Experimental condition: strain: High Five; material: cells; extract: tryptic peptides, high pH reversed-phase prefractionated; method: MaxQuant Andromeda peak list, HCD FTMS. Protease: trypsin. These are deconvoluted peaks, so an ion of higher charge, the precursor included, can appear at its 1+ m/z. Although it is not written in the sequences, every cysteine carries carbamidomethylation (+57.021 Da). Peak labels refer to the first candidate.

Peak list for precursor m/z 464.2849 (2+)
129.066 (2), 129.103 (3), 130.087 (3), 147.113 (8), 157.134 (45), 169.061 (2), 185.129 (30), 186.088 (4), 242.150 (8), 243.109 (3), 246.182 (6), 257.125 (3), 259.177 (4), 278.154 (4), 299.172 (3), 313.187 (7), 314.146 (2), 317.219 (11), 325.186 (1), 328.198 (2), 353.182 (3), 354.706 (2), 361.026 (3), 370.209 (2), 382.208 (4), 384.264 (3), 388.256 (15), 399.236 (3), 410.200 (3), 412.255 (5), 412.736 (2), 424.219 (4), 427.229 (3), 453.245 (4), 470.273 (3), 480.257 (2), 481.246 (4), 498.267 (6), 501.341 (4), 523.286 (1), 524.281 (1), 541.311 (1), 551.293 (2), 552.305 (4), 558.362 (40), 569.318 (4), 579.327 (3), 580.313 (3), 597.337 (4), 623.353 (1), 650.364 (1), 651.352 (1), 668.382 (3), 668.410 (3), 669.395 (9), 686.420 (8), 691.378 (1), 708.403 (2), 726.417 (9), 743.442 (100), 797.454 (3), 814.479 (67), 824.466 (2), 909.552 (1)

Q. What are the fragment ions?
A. 129.066 -> internal AG | 129.103 -> y1-H2O | 130.087 -> y1-NH3 | 147.113 -> y1 | 157.134 -> a2 | 185.129 -> b2 | 186.088 -> internal GQ | 242.150 -> b3 | 243.109 -> internal GQG | 246.182 -> y2 | 257.125 -> internal AGQ | 299.172 -> internal QGL | 313.187 -> internal GLAA | 314.146 -> internal AGQG | 317.219 -> y3 | 353.182 -> b4-NH3 | 370.209 -> b4 | 388.256 -> y4 | 399.236 -> a5 | 410.200 -> b5-NH3 | 427.229 -> b5 | 501.341 -> y5 | 523.286 -> b6-NH3 | 558.362 -> y6 | 669.395 -> y7-NH3 | 686.420 -> y7 | 726.417 -> y8-NH3 | 743.442 -> y8 | 797.454 -> y9-NH3 | 814.479 -> y9

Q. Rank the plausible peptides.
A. LAGQGLAAVK 99%

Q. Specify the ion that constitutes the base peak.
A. m/z 743.442 is y8: the last 8 residues (GQGLAAVK), charge 1+.